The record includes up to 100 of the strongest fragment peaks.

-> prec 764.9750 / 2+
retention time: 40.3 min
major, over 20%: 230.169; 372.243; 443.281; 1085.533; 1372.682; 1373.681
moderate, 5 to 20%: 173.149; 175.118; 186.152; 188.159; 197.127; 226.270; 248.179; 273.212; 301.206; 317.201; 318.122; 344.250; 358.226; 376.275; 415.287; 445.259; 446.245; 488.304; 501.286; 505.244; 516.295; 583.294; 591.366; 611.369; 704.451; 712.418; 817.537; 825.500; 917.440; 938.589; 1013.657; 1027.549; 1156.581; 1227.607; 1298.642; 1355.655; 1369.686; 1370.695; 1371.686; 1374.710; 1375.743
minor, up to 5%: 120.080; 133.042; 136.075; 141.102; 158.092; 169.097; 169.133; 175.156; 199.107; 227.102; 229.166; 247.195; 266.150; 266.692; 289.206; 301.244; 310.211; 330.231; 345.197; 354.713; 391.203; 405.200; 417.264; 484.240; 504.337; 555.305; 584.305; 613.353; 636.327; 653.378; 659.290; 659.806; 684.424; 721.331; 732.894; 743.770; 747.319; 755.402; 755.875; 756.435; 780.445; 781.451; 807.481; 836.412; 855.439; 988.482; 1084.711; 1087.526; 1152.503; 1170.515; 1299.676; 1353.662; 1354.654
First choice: [TMT6plex]-SQAPVLLSQK[TMT6plex], probability 0.99
Mods: a TMT 6/10/11-plex tag on the N-terminus and a TMT 6/10/11-plex tag on K10
Calculated monoisotopic mass: 1527.9390 Da
Mass error: -2.3 ppm
Intensity explained: 32%
Bond coverage: 9 of 9
Protein's organism: Homo sapiens
Measured neutral mass: 1527.935 Da
Peak identities:
  230.169 intact tag
  376.275 y1
  445.259 b2
  1013.657 y7
  516.295 b3
  591.366 y3
  317.201 b1
  825.500 b6
  712.418 b5
  488.304 a3
  704.451 y4
  938.589 b7
  817.537 y5
  504.337 y2
  684.424 a5
  417.264 a2
  1084.711 y8
  613.353 b4
  289.206 a1
  807.481 b6-H2O

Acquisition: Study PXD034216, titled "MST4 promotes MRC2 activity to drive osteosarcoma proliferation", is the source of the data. Sample from Homo sapiens. Recorded for this sample: strain: SaOS-2; material: osteosarcoma cells; tmt mix: MST4 overexpression and empty vector control, three replicates each. Proteins were subjected to digestion with trypsin. Peptides were fragmented with HCD and the spectra were recorded on Orbitrap Fusion.